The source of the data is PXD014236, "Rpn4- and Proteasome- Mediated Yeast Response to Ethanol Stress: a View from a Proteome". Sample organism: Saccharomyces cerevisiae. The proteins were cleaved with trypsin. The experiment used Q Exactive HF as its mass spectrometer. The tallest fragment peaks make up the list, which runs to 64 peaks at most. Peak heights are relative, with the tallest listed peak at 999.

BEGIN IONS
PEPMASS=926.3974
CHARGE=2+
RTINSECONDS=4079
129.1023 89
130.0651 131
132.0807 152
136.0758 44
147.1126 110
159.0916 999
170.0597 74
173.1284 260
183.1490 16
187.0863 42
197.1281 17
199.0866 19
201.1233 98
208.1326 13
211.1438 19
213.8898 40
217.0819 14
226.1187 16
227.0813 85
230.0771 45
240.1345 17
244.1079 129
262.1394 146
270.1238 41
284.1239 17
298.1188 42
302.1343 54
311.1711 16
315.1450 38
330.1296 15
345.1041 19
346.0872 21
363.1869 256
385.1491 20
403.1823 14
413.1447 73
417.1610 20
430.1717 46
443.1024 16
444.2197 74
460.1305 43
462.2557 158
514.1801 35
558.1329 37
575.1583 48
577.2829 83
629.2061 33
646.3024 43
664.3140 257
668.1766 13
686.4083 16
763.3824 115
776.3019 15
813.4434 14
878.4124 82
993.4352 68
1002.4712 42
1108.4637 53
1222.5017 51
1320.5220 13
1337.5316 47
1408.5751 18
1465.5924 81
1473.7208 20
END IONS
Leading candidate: SLWGADNDDDVSDVTDK 99%
Modified residues: none
Molecular formula: C76H114N20O34
Calculated monoisotopic mass: 1850.7806 Da
Precursor mass error: -0.2 ppm
Bonds covered: 15 of 16
From protein: Sphingolipid long chain base-responsive protein LSP1 (LSP1, Q12230)
Protein positions: 87-103
Protein's organism: Saccharomyces cerevisiae
Identified fragments: 147.1126: y1 | 262.1394: y2 | 363.1869: y3 | 462.2557: y4 | 577.2829: y5 | 664.3140: y6 | 763.3824: y7 | 878.4124: y8 | 993.4352: y9 | 1108.4637: y10 | 1222.5017: y11 | 1337.5316: y12 | 1408.5751: y13 | 1465.5924: y14 | 201.1233: b2 | 444.2197: b4 | 129.1023: y1-H2O | 646.3024: y6-H2O | 173.1284: a2 | 217.0819: internal-TD | 230.0771: internal-DN | 244.1079: internal-WG | 284.1239: internal-DVS-H2O | 302.1343: internal-DVS | 315.1450: internal-WGA | 330.1296: internal-DDV | 345.1041: internal-DND | 346.0872: internal-DDD | 403.1823: internal-SDVT | 417.1610: internal-DDVS | 430.1717: internal-WGAD | 460.1305: internal-DNDD | 159.0916: immonium W